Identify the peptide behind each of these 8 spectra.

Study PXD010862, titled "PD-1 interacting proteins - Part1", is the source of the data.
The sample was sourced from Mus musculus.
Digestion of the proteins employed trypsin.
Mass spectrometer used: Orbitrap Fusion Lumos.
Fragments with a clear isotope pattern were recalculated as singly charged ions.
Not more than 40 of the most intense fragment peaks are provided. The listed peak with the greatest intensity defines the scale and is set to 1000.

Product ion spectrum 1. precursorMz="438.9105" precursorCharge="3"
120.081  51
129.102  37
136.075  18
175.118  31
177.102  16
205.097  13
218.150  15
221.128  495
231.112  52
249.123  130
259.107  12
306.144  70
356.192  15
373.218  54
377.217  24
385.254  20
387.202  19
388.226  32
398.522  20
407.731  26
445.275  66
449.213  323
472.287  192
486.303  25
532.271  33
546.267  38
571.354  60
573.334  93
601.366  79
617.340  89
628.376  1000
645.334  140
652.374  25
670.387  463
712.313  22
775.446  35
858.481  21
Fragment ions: {"y6": 670.387, "b3": 449.213, "b5": 645.334, "y5": 573.334, "a5": 617.340, "y3": 373.218, "b4": 546.267, "y1": 175.118, "y6-H2O": 652.374, "y4": 486.303, "immonium Y": 136.075, "y3-NH3": 356.192}
Sequence: REYPVPSLPTR
Confidence: almost certain, 99%
Other candidates: none found

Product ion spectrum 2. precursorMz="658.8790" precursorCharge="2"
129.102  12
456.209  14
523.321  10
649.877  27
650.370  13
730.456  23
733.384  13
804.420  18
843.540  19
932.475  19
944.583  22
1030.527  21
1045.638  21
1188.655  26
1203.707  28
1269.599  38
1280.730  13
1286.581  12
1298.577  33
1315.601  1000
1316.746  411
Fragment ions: {"precursor": 1316.746, "y11": 1203.707, "precursor-H2O^2+": 649.877, "y6": 730.456, "y8": 944.583, "y9": 1045.638, "y7": 843.540, "b5-H2O": 456.209, "precursor-NH3^2+": 650.370, "y1-H2O": 129.102, "y9^2+": 523.321}
Sequence: (+42.01)-AGTTTIEAVKRK
Confidence: highly likely, 90%
Other candidates: none found

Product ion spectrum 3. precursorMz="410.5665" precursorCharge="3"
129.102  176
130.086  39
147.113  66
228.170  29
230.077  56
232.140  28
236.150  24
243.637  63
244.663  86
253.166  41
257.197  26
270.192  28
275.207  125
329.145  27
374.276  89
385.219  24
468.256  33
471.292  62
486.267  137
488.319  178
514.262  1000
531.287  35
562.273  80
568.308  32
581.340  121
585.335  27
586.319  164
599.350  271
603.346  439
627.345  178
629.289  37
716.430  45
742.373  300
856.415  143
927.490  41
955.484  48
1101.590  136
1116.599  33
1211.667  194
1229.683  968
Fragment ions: {"precursor": 1229.683, "y5": 603.346, "a5": 599.350, "b5": 627.345, "y1-H2O": 129.102, "y5-NH3": 586.319, "y1": 147.113, "y1-NH3": 130.086, "y5-H2O": 585.335, "b3": 385.219}
Sequence: QQKLEKEAQK
Confidence: highly likely, 85%
Other candidates: QQKELKEAQK - less likely, 5%
These differ by one swap of neighbours.

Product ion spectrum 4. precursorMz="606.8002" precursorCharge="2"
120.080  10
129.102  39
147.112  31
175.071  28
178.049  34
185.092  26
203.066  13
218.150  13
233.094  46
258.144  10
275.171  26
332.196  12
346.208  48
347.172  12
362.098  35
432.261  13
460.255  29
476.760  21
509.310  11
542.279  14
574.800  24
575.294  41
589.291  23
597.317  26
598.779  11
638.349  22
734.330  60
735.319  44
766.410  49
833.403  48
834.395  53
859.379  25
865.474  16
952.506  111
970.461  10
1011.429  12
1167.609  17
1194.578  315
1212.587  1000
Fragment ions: {"precursor": 1212.587, "y8": 952.506, "y6": 766.410, "a2": 233.094, "y1-H2O": 129.102, "y1": 147.112, "y5": 638.349, "y8^2+": 476.760, "y7": 865.474, "y9^2+": 542.279, "y4": 509.310}
Sequence: EMSVQEAYKK
Confidence: highly likely, 90%
Other candidates: none found

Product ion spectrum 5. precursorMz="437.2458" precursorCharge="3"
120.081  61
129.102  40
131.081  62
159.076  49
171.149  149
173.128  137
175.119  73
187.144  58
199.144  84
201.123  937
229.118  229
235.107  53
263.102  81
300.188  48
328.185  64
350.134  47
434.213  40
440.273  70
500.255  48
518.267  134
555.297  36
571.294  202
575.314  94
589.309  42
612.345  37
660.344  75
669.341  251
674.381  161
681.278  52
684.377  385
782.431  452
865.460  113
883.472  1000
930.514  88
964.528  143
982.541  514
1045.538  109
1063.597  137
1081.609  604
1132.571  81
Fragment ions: {"y7": 883.472, "a2": 201.123, "y9": 1081.609, "y8": 982.541, "y6": 782.431, "y5": 669.341, "b2": 229.118, "internal-VV-CO": 171.149, "y8-H2O": 964.528, "y9-H2O": 1063.597, "y7-H2O": 865.460, "internal-VV": 199.144, "y1": 175.119, "y3": 440.273, "b3": 328.185, "a3": 300.188, "y4": 555.297}
Sequence: DIVVTINDHKR
Confidence: almost certain, 99%
Other candidates: none found

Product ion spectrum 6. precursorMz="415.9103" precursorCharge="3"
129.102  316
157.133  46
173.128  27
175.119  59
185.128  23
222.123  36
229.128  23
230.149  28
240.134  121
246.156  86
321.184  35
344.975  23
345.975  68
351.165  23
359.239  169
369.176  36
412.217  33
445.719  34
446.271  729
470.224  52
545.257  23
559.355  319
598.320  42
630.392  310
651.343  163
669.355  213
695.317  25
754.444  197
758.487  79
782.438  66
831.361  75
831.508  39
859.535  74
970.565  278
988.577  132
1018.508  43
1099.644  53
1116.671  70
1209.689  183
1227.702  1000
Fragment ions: {"y4": 446.271, "y5": 559.355, "y6": 630.392, "y9-H2O": 970.565, "b6-H2O": 669.355, "y3": 359.239, "y9": 988.577, "b2-H2O": 240.134, "y2": 246.156, "y7": 758.487, "y8": 859.535, "y10": 1116.671, "b7-H2O": 782.438, "y1": 175.119, "y10-NH3": 1099.644, "b4-H2O": 470.224, "internal-AL-CO": 157.133, "b5-H2O": 598.320, "b3-H2O": 369.176, "a2": 230.149, "y2-NH3": 229.128, "internal-AL": 185.128}
Sequence: EKETKALSLAR
Confidence: almost certain, 99%
Other candidates: none found

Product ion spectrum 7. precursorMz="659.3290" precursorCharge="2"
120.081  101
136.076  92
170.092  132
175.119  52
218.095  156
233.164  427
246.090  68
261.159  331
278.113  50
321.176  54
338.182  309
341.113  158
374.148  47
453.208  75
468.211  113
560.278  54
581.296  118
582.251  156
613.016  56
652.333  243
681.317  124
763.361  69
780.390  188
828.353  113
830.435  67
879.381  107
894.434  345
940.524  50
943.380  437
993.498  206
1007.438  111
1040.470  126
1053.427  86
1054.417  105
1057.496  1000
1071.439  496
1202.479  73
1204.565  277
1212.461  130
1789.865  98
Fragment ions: {"y9": 1057.496, "a2": 233.164, "y8": 894.434, "b2": 261.159, "y10": 1204.565, "y6": 652.333, "y9-CH4SO": 993.498, "y7": 780.390, "y9-NH3": 1040.470, "y5": 581.296, "y4": 468.211, "immonium F": 120.081, "immonium Y": 136.076, "y7-NH3": 763.361, "y8-CH4SO": 830.435, "y3": 321.176, "internal-YN": 278.113}
Sequence: IFYNQAIM(+15.99)SSK
Confidence: almost certain, 99%
Other candidates: none found

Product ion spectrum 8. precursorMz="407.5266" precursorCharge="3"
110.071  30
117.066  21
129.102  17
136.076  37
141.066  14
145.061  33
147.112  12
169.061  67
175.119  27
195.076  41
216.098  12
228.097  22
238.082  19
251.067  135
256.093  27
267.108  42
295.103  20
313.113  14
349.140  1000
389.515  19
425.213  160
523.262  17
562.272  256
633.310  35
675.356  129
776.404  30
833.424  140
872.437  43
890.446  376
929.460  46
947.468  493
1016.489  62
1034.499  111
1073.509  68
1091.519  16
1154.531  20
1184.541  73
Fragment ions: {"y9": 947.468, "y8": 890.446, "y4": 562.272, "y3": 425.213, "y7": 833.424, "y5": 675.356, "y10": 1034.499, "y11-H2O": 1073.509, "b2-H2O": 169.061, "y10-H2O": 1016.489, "y9-H2O": 929.460, "y8-H2O": 872.437, "immonium Y": 136.076, "internal-GS": 145.061, "y6": 776.404, "immonium H": 110.071, "b3-H2O": 256.093, "y1": 175.119, "internal-GS-CO": 117.066, "y11": 1091.519, "b4-H2O": 313.113, "internal-GGT": 216.098}
Sequence: EGSGGGTLHSYR
Confidence: almost certain, 99%
Other candidates: none found